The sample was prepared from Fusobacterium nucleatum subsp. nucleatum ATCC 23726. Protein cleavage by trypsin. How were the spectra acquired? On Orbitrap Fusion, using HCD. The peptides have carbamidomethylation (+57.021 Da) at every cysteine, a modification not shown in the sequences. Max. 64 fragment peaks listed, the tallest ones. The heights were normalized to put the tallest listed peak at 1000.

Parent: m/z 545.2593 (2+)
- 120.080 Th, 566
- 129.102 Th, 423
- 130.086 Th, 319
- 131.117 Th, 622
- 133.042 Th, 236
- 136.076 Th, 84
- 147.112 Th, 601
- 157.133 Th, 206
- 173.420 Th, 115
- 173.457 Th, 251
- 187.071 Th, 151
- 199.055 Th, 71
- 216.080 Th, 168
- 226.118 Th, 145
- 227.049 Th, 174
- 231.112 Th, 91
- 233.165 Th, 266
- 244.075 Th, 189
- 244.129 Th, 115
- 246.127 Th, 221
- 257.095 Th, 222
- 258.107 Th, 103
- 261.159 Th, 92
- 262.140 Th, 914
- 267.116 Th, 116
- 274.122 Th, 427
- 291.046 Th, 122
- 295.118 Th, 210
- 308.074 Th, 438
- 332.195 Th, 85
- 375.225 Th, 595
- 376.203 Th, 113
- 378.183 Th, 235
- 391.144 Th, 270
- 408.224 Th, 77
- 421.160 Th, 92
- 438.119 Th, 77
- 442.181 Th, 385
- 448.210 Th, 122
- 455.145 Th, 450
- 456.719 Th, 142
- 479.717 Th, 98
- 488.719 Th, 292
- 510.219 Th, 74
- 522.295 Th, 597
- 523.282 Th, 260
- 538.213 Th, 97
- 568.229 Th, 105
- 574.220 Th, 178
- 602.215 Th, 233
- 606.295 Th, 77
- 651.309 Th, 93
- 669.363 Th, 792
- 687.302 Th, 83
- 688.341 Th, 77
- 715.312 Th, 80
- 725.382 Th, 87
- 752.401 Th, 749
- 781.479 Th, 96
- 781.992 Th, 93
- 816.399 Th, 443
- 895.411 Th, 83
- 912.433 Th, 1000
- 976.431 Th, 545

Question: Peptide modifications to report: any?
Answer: Yes, it bears oxidation on M3.

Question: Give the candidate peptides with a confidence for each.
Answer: ICM[+15.9949]FFLDK
Estimated probability: 0.99

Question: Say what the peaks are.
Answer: {"120.08": "imm F", "129.10": "y1-H2O", "130.09": "y1-NH3", "133.04": "imm C(cam)", "147.11": "y1", "233.17": "internal-FL-CO", "244.13": "y2-H2O", "246.13": "a2", "261.16": "internal-FL", "262.14": "y2", "274.12": "b2", "308.07": "internal-CM[+15.9949]", "375.23": "y3", "421.16": "b3", "442.18": "internal-M[+15.9949]FF", "455.15": "internal-CM[+15.9949]F", "456.72": "y7-CH4SO²⁺", "479.72": "y7-H2O²⁺", "488.72": "y7²⁺", "522.30": "y4", "568.23": "b4", "602.22": "internal-CM[+15.9949]FF", "669.36": "y5", "752.40": "y6-CH4SO", "816.40": "y6", "912.43": "y7-CH4SO", "976.43": "y7"}

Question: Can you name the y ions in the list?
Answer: y1, y2, y3, y4, y5, y6 and y7.

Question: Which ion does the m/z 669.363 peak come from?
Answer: m/z 669.363 is assigned as y5, that is, the last 5 residues (FFLDK), charge 1+.

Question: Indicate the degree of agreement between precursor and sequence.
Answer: Calculation gives m/z 545.2590, hence an error of +0.5 ppm.

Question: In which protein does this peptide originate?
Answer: Aspartate--ammonia ligase (asnA, P58824), residues 293 to 300.